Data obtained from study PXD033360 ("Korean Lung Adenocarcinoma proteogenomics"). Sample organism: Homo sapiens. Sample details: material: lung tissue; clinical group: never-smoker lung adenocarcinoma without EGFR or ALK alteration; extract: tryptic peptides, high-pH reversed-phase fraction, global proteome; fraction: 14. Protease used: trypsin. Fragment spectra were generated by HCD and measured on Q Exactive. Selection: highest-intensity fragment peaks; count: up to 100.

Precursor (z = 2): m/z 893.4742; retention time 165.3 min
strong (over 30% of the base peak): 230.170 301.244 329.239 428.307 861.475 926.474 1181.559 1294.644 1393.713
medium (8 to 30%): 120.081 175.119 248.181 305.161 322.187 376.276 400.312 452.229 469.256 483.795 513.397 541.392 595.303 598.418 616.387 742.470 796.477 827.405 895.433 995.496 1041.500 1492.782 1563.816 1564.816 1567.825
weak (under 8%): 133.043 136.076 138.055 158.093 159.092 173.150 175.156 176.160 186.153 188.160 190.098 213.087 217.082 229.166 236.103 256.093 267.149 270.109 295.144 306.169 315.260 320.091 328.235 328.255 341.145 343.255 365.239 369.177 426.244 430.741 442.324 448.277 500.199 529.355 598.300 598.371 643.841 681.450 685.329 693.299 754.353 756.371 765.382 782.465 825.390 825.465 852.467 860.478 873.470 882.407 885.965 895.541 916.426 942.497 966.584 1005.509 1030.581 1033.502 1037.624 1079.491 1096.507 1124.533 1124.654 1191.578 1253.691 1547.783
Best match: [TMT6plex]-VVIGM[Oxidation]DVAASEFFR
Chance of being right: 99%
Calculated monoisotopic mass: 1784.9334 Da
Taxon: Homo sapiens
Observed mass: 1784.934 Da
Order not shown by the fragments: none
Ion assignments:
175.12: y(1)
322.19: y(2)
469.26: y(3)
598.30: y(4)
685.33: y(5)
756.37: y(6)
827.41: y(7)
926.47: y(8)
1041.50: y(9)
329.24: b(1)
428.31: b(2)
541.39: b(3)
598.42: b(4)
860.48: b(6)
1030.58: b(8)
158.09: y(1)-NH3
305.16: y(2)-NH3
452.23: y(3)-NH3
1124.53: y(10)-CH4SO
1181.56: y(11)-CH4SO
1294.64: y(12)-CH4SO
1393.71: y(13)-CH4SO
681.45: b(5)-CH4SO
796.48: b(6)-CH4SO
895.54: b(7)-CH4SO
966.58: b(8)-CH4SO
1037.62: b(9)-CH4SO
1124.65: b(10)-CH4SO
1253.69: b(11)-CH4SO
301.24: a(1)
400.31: a(2)
513.40: a(3)
861.48: precursor-CH4SO 2+
320.09: int(GM[Oxidation]D)
120.08: imm F
230.17: tag ion